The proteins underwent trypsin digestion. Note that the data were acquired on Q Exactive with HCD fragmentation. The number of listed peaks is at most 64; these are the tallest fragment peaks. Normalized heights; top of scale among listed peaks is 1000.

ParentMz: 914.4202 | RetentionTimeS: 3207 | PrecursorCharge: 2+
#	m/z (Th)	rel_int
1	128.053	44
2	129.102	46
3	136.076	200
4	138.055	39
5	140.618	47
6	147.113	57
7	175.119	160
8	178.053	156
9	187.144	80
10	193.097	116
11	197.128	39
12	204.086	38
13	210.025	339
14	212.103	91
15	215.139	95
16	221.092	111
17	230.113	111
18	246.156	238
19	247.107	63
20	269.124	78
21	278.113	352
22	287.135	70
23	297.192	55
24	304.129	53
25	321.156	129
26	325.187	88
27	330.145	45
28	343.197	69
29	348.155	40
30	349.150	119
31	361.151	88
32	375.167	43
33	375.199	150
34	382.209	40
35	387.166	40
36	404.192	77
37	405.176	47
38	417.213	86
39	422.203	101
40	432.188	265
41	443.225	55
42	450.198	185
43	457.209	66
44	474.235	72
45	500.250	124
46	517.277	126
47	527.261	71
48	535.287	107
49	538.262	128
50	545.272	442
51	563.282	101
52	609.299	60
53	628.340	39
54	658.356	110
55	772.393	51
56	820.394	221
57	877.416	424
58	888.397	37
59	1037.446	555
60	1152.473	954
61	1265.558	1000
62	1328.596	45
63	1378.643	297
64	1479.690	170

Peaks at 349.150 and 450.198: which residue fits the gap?
Between the peaks lies a gap of 101.048, matching threonine (T), for which the residue mass is 101.048.

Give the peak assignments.
175.119 -> y1, 246.156 -> y2, 375.199 -> y3, 538.262 -> y4, 609.299 -> y5, 820.394 -> y7, 877.416 -> y8, 1037.446 -> y9, 1152.473 -> y10, 1265.558 -> y11, 1378.643 -> y12, 1479.690 -> y13, 221.092 -> b2, 278.113 -> b3, 349.150 -> b4, 450.198 -> b5, 563.282 -> b6, 432.188 -> b5-H2O, 545.272 -> b6-H2O, 658.356 -> b7-H2O, 193.097 -> a2, 321.156 -> a4, 422.203 -> a5, 535.287 -> a6, 187.144 -> internal-TI-CO, 197.128 -> internal-TI-H2O, 212.103 -> internal-PN, 215.139 -> internal-TI, 230.113 -> internal-GAT, 269.124 -> internal-GPN, 343.197 -> internal-GATI, 136.076 -> imm Y

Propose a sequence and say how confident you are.
GYGATIIDC(+57.02)GPNAYEAR, 99%

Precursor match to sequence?
Compared with the calculated m/z (914.4202), the error amounts to +0.1 ppm.

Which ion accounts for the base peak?
Ion: y11. m/z: 1265.558. Corresponds to the last 11 residues (IDCGPNAYEAR), charge 1+.

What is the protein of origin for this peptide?
L-serine ammonia-lyase (PLOB_00047511, A0ABN8PWS8), residues 121 to 137.

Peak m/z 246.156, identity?
m/z 246.156 represents y2, namely the last 2 residues (AR), charge 1+.